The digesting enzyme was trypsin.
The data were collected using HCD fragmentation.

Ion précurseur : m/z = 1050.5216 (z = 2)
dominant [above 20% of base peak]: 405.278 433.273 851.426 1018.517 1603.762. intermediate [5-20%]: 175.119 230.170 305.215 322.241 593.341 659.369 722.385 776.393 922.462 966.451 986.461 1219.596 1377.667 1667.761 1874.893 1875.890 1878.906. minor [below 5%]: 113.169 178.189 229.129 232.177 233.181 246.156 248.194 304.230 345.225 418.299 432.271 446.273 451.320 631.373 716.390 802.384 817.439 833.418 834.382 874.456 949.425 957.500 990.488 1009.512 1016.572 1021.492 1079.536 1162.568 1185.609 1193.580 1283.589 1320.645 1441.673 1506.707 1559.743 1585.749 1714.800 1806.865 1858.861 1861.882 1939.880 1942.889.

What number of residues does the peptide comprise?
A total of 16 residues.

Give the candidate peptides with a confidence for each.
(tmtpro)-QPEGTGM(ox)IDEEFTVAR
Probability correct: 99%
Next best: none close

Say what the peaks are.
433.27 = b(1), 1603.76 = y(15)-CH4SO, 1018.52 = prec-CH4SO++, 851.43 = y(7), 405.28 = a(1), 1377.67 = y(13)-CH4SO, 175.12 = y(1), 305.22 = tag ion, 593.34 = y(5), 659.37 = b(3), 722.39 = y(6), 1667.76 = y(15), 1219.60 = y(11)-CH4SO, 966.45 = y(8), 1079.54 = y(9), 246.16 = y(2), 817.44 = b(5), 716.39 = b(4), 1185.61 = b(9)-CH4SO, 874.46 = b(6), 446.27 = y(4), 1021.49 = b(7), 1506.71 = y(14)-CH4SO, 631.37 = a(3), 345.23 = y(3), 229.13 = y(2)-NH3, 1320.65 = y(12)-CH4SO, 1441.67 = y(13), 949.43 = y(8)-NH3, 834.38 = y(15)++, 1283.59 = y(11), 1162.57 = y(10)-CH4SO, 957.50 = b(7)-CH4SO, 833.42 = y(7)-H2O, 802.38 = y(15)-CH4SO++

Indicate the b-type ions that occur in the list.
b1, b3, b4, b5, b6 and b7.

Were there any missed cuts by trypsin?
Count: 0.